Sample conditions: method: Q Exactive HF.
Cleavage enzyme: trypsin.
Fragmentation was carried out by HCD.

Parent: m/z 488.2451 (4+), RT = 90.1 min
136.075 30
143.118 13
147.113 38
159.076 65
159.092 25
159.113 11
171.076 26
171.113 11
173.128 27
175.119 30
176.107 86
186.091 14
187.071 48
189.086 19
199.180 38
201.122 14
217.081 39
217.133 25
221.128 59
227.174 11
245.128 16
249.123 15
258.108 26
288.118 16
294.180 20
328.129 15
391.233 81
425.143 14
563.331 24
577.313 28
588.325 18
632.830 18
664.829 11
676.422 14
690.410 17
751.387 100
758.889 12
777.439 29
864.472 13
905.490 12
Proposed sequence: FTDAAVQHDM(+15.99)KLWPFK
Estimated probability: 0.90
Mods: oxidation on M10; Protein: Uncharacterized protein (PANT1444_LOCUS8548, A0A7S0EII7); Observed mass: 1948.951 Da
Assignments:
| m/z | ion |
|---|---|
| 147.11 | y1 |
| 294.18 | y2 |
| 391.23 | y3 |
| 577.31 | y4 |
| 249.12 | b2 |
| 664.83 | y10-NH3^2 |
| 221.13 | a2 |
| 258.11 | DAA internal |
| 288.12 | TDA internal |
| 159.09 | imm(W) |